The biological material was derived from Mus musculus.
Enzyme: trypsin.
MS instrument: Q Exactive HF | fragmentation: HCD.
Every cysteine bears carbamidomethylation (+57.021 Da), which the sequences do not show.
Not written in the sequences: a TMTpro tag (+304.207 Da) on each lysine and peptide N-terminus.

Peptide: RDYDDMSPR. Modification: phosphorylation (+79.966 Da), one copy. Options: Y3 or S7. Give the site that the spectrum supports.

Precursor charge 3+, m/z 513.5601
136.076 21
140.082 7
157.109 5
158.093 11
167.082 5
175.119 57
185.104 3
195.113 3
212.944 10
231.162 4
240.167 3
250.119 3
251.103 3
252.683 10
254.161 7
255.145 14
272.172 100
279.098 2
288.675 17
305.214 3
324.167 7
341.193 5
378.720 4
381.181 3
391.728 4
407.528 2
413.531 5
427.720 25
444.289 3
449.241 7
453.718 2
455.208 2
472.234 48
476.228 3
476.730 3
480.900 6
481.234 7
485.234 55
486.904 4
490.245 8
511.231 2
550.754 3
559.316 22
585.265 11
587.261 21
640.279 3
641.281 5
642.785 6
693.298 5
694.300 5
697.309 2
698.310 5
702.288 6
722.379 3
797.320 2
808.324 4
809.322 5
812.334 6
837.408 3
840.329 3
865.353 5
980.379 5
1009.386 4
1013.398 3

It is on S7, making the peptide RDYDDMS(+79.97)PR. The fragment evidence, b4(2+) at 427.720, b5(2+) at 485.234 and b6(2+) at 550.754, agrees with S7 but not with Y3.

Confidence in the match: near certain
Marked peaks:
- y1 +R, 175.119
- y2 +P, 272.172
- b1(2+) +R, 231.162
- b2(2+) +D, 288.675
- b4(2+) +YD, 427.720
- b5(2+) +D, 485.234
- b6(2+) +M, 550.754
- y1-H2O, 157.109
- y1-NH3, 158.093
- y2-H2O, 254.161
- y2-NH3, 255.145
- y3-H3PO4, 341.193
- y4-H3PO4, 472.234
- y5-H3PO4, 587.261
- y6-H3PO4, 702.288
- y7-H3PO4, 865.353
- y8-H3PO4, 980.379
- b2-NH3, 559.316
- b3-NH3, 722.379
- b4-NH3, 837.408
- b5-H2O(2+), 476.228
- b7-H3PO4(2+), 585.265
- prec-H3PO4(3+), 480.900
- int(DY-CO), 251.103
- int(DY), 279.098
- Y immonium, 136.076
- whole tag, 305.214
- b5-H2O(2+) isotope, 476.730
- prec-H3PO4(3+) isotope, 481.234